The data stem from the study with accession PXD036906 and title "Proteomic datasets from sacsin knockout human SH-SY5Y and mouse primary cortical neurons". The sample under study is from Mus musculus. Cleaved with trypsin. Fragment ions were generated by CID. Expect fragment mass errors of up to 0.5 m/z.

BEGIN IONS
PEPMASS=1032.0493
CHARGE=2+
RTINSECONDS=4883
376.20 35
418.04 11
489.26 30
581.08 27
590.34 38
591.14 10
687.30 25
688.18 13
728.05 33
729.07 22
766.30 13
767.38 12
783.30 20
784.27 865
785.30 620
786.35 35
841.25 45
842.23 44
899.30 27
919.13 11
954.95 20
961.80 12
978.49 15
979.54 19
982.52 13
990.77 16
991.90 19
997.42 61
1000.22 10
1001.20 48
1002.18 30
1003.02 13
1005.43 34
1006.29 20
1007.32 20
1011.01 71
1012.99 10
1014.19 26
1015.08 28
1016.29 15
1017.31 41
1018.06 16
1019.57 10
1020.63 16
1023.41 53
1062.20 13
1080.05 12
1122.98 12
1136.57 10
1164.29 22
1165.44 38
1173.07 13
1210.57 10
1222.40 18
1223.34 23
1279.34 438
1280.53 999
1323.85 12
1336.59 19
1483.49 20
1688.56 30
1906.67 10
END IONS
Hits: {"(+229.16)-TSYFLC(+57.02)YDPPTIK(+229.16)": "99%"}
PTMs: a TMT 6/10/11-plex tag on the N-terminus, carbamidomethylation on C6 and a TMT 6/10/11-plex tag on K13
Precursor mass error: -0.5 ppm
Cleavages seen: 10 of 12
Species: Mus musculus
Marked peaks: y1+ 376.20; y2+ 489.26; b3+ 581.08; y3+ 590.34; y3+ 13C 591.14; y4+ 687.30; y4+ 13C 688.18; b4+ 728.05; y5+ 784.27; b5+ 841.25; y6+ 899.30; b6+ 1001.20; b6+ 13C 1002.18; b7+ 1164.29; b8+ 1279.34